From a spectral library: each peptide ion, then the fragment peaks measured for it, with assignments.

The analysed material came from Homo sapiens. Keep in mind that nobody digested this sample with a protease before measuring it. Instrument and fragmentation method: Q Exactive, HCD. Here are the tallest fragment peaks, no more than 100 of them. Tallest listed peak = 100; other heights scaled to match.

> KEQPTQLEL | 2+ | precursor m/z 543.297
84.045 13 E-H2O immonium
84.081 40 K-NH3 immonium
86.097 100 L/I immonium
101.071 8 Q immonium
101.108 4 a1+
102.055 26 E immonium
104.071 11
110.072 10
116.071 3
118.086 10
120.066 10
120.081 16
122.081 5
129.102 55
132.102 35 y1+
136.076 9
141.066 4
155.081 2
159.076 6
173.092 11
173.129 4
175.086 3
183.149 11
185.092 2
187.071 6
189.088 2
195.113 3
197.128 7
201.087 12
201.124 7
203.103 3
211.144 7
212.139 2
213.087 5
213.123 3
215.139 8
217.082 3
219.134 26
229.118 6
231.097 12
233.148 3
240.134 12 b2-H2O+
242.150 2
243.134 25 y2-H2O+
245.186 3
249.125 5
258.109 2
258.145 4 b2+
260.197 6
261.145 2 y2+
276.181 5
277.118 4
316.187 4
327.165 3 QPT internal
340.188 2
342.239 4
347.679 5 b6-H2O++
357.214 4
363.673 3
368.190 3 b3-H2O+
371.228 3
381.250 3
386.203 6 b3+
411.272 2
419.283 3
419.786 3
440.253 2 PTQL internal
456.259 3
461.794 2
470.310 5
475.305 3
477.259 4
484.310 4
486.268 14
486.775 7
514.279 3
526.287 3
533.824 4
534.314 5
569.337 3
571.307 2
599.382 8
615.312 3
697.402 4
712.361 12 b6+
737.348 3
744.352 26
808.417 4 b7-NH3+
824.420 2
825.441 11 b7+
826.425 6
828.432 3
836.424 3
841.402 2
842.429 3
865.553 4
866.541 6
954.492 8 b8+
955.478 5
956.555 4
Confidence in the match: firm

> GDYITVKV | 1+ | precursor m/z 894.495
70.066 12
71.050 3
72.082 15 V immonium
73.066 24
75.045 11
84.081 26 K-NH3 immonium
86.097 43 L/I immonium
89.060 4
97.066 3
97.073 11
99.383 4
99.390 10
101.072 7
102.056 4
104.071 16
110.072 3
113.060 4
120.081 8
122.081 17
129.055 7
129.092 4
129.102 100
131.070 11
132.102 12
136.076 33 Y immonium
147.102 55
147.112 4
149.081 10
187.072 7
197.130 3
201.124 9
205.108 3
215.139 9
217.082 3
226.119 16
228.171 18 y2-H2O+
242.187 3
243.135 9
246.181 80 y2+
277.155 8
308.125 3 a3+
315.166 23
317.219 8
329.219 8 TVK internal
336.119 44 b3+
345.250 35 y3+
355.162 10
360.193 8 YIT-H2O internal
373.173 8
378.204 11 YIT internal
397.246 3
419.157 19
421.208 13 a4+
430.303 7
435.188 6
435.333 25
437.169 11
439.102 10
446.298 49 y4+
449.204 24 b4+
453.344 88
457.115 11
459.263 8
473.202 3
490.233 8
494.300 3
501.199 11
503.249 3
504.250 7
505.233 8
518.224 66
522.256 18 a5+
529.374 11
531.809 20
532.241 52 b5-H2O+
532.314 9
536.238 9
549.347 3
550.252 59 b5+
550.339 5
559.387 9 y5+
563.342 4
580.315 3
584.826 9
586.301 11
603.314 14
604.304 11
621.323 12 a6+
631.308 81 b6-H2O+
631.413 3
632.322 22
632.837 6
649.319 36 b6+
667.844 16
668.351 8
687.867 4
688.857 4
722.445 28 y6+
795.427 11
876.490 16 precursor-H2O+
Confidence in the match: firm